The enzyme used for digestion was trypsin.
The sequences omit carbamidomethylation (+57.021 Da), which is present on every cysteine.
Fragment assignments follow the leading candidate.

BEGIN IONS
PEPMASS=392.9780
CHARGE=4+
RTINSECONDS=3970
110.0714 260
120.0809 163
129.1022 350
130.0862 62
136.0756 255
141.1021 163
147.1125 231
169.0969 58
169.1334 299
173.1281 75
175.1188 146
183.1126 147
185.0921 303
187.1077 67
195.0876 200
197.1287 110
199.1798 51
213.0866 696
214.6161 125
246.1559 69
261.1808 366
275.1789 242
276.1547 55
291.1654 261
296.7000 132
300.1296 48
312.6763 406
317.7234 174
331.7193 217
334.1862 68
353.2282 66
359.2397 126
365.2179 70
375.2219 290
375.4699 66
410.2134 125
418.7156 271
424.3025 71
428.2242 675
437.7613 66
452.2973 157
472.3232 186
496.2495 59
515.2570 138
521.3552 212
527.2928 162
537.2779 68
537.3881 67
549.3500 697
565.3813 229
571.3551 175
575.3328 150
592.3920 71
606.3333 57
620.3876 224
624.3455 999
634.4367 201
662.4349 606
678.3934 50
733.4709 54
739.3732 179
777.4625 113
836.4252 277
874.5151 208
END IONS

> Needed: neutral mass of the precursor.
Subtract 1.00728 from the m/z and multiply the result by 4: 1567.883 Da.

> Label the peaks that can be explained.
147.1125 y1 +K, 291.1654 y3 +GS, 428.2242 y4 +H, 214.6161 y4 2+, 527.2928 y5 +V, 624.3455 y6 +P, 312.6763 y6 2+, 739.3732 y7 +D, 836.4252 y8 +P, 418.7156 y8 2+, 169.0969 b2 +AP, 620.3876 b6, 733.4709 b7 +L, 129.1022 y1-H2O, 130.0862 y1-NH3, 410.2134 y4-H2O, 606.3333 y6-H2O, 141.1021 a2, 592.3920 a6, 334.1862 internal-PVH, 353.2282 internal-PVR, 452.2973 internal-VRPV, 549.3500 internal-PVRPV, 662.4349 internal-PVRPVL, 110.0714 imm(H)

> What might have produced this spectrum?
* APVRPVLPDPVHGSK, probability 99%